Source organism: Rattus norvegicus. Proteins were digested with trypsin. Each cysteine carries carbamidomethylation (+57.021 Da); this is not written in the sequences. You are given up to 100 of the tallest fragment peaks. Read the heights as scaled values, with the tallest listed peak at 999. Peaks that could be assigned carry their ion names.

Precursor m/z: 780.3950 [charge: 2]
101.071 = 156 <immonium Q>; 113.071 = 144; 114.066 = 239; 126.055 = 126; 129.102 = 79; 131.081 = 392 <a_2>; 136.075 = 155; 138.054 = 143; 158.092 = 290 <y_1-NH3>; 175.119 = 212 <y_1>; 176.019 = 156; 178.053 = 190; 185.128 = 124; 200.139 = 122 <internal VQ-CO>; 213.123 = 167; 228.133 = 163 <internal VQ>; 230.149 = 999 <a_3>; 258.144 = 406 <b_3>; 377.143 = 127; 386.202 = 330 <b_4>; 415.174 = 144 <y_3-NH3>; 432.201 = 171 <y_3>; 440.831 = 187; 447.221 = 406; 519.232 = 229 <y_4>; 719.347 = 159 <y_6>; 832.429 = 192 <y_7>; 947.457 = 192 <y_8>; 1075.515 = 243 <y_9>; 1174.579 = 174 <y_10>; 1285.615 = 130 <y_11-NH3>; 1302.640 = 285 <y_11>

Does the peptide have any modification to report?
Modifications to report: none.

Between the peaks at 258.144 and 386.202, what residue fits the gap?
The interval measures 128.058 and matches glutamine (Q), residue mass 128.059.

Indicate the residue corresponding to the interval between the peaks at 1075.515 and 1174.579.
The peaks are 99.064 apart, matching valine (V) with residue mass 99.068.

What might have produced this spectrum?
GTVQVQDLSISPCR
ID confidence: 99%

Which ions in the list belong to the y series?
y1, y3, y4, y6, y7, y8, y9, y10 and y11.